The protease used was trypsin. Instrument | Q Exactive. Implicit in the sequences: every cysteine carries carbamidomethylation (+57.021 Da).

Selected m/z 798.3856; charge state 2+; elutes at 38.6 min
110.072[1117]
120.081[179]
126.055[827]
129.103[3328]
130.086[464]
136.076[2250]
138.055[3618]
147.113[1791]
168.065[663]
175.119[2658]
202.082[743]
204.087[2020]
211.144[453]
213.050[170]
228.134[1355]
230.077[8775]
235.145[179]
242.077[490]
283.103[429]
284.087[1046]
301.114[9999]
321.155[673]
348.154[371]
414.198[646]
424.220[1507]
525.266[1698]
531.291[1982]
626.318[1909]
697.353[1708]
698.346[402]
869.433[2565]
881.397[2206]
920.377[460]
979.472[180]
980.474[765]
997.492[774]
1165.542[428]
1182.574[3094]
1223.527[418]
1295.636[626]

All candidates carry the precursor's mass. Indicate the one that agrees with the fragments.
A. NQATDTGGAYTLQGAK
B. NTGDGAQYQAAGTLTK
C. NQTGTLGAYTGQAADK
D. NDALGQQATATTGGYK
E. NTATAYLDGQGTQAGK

The answer is D. Ion matches (b and y): 1 for A, 1 for B, 1 for C, 11 for D and 1 for E.

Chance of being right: 99%
Identified fragments: y1-18 (129.103); y1-17 (130.086); immonium Y (136.076); y1 (147.113); a2 (202.082); b2-17 (213.050); b2 (230.077); b3-18 (283.103); b3-17 (284.087); b3 (301.114); b4 (414.198); y4 (424.220); y5 (525.266); y6 (626.318); y7 (697.353); y9 (869.433); y10-18 (979.472); y10-17 (980.474); y10 (997.492); y12-17 (1165.542); y12 (1182.574)